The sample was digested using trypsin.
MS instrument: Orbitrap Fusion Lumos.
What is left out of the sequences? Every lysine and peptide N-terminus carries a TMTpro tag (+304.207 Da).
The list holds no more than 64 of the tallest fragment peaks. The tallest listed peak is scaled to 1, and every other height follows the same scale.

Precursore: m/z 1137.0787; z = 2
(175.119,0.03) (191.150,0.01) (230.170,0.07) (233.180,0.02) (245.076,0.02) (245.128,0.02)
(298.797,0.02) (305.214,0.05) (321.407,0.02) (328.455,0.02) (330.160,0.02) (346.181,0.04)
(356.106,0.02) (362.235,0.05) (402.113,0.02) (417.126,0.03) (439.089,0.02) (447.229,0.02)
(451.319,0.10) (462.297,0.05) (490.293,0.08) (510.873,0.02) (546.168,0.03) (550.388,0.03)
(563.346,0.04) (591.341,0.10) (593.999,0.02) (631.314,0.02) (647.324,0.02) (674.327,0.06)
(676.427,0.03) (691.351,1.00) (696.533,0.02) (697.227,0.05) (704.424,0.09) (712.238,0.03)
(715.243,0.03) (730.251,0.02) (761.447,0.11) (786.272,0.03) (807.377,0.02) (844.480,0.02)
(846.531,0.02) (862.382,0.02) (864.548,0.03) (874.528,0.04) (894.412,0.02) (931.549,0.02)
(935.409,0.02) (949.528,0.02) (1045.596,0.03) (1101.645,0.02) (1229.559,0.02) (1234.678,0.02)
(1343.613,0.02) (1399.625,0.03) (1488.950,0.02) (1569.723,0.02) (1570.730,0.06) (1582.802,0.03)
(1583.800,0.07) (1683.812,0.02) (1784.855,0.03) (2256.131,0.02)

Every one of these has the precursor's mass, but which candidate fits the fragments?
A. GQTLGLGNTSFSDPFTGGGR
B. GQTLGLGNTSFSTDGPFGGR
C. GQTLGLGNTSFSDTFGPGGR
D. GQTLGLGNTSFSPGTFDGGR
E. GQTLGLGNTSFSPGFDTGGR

Select A (GQTLGLGNTSFSDPFTGGGR). How many b and y ions does each candidate match? 15 for A, 11 for B, 13 for C, 11 for D and 11 for E.

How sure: almost certain, 99%
Labelled peaks:
| m/z | ion |
|---|---|
| 175.119 | y1 |
| 245.128 | internal PF |
| 305.214 | tag ion |
| 346.181 | y4 |
| 362.235 | b1 |
| 447.229 | y5 |
| 462.297 | a2 |
| 490.293 | b2 |
| 563.346 | a3 |
| 591.341 | b3 |
| 674.327 | y7-NH3 |
| 676.427 | a4 |
| 691.351 | y7 |
| 704.424 | b4 |
| 761.447 | b5 |
| 846.531 | a6 |
| 874.528 | b6 |
| 931.549 | b7 |
| 1045.596 | b8 |
| 1399.625 | y14 |
| 1569.723 | y16 |
| 1582.802 | b13 |